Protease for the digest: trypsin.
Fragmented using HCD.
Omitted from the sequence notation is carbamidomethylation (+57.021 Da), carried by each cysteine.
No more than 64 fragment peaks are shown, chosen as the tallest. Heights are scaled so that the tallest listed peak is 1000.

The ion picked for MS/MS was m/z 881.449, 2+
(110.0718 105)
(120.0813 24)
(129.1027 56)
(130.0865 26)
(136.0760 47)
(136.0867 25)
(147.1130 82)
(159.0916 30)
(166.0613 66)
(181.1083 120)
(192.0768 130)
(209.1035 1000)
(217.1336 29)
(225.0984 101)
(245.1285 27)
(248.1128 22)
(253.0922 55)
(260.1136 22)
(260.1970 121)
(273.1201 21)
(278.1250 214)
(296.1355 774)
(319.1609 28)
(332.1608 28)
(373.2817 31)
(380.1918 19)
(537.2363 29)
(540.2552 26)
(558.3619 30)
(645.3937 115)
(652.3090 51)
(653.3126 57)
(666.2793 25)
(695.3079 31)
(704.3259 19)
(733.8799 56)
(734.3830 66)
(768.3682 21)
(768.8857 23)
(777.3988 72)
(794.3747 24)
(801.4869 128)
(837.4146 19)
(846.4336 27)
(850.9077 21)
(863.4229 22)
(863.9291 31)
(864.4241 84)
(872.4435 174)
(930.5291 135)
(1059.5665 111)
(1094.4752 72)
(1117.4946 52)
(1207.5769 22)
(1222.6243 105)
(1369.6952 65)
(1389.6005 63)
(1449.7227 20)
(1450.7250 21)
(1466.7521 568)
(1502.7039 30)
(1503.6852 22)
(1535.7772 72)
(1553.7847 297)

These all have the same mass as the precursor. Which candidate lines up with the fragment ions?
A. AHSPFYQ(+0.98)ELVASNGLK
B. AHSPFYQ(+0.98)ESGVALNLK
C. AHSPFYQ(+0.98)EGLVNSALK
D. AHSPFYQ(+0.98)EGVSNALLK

D

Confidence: 99%
Marked peaks: 110.0718 -> imm H | 120.0813 -> imm F | 129.1027 -> y1-18 | 130.0865 -> y1-17 | 136.0760 -> imm Y | 147.1130 -> y1 | 181.1083 -> a2 | 209.1035 -> b2 | 217.1336 -> internal PF-28 | 225.0984 -> internal HS | 245.1285 -> internal PF | 260.1970 -> y2 | 273.1201 -> internal SNA | 278.1250 -> b3-18 | 296.1355 -> b3 | 332.1608 -> internal SPF | 373.2817 -> y3 | 537.2363 -> internal PFYQ(+0.98) | 540.2552 -> b5 | 558.3619 -> y5 | 645.3937 -> y6 | 666.2793 -> internal PFYQ(+0.98)E | 695.3079 -> b13^2 | 733.8799 -> y13^2 | 734.3830 -> y13^2+i | 768.8857 -> y14-17^2 | 777.3988 -> y14^2 | 801.4869 -> y8 | 837.4146 -> y15-17^2 | 872.4435 -> parent-18^2 | 930.5291 -> y9 | 1059.5665 -> y10 | 1117.4946 -> b10 | 1222.6243 -> y11 | 1369.6952 -> y12 | 1389.6005 -> b13 | 1449.7227 -> y13-17 | 1450.7250 -> y13-17+i | 1466.7521 -> y13 | 1502.7039 -> b14 | 1535.7772 -> y14-18 | 1553.7847 -> y14